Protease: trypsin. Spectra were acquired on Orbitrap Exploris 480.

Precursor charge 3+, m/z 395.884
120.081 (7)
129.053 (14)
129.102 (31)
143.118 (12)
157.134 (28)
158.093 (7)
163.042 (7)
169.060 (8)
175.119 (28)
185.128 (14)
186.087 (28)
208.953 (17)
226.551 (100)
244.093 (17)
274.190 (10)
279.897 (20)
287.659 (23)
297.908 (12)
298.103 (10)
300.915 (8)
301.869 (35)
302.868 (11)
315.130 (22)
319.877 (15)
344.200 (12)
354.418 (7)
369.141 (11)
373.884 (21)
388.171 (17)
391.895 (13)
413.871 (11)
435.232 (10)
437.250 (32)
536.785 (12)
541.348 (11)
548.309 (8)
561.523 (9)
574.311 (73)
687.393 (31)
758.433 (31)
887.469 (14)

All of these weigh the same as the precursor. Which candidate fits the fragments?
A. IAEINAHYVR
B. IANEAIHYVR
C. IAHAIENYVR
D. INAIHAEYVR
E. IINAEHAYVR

IANEAIHYVR, option B.

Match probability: 0.99
Annotation: {"175.119": "y1", "274.190": "y2", "437.250": "y3", "574.311": "y4", "287.659": "y4++", "687.393": "y5", "344.200": "y5++", "758.433": "y6", "887.469": "y7", "536.785": "y9++", "185.128": "b2", "158.093": "y1-NH3", "435.232": "y7-H2O++", "157.134": "a2", "186.087": "internal AN", "244.093": "internal NE", "315.130": "internal ANE"}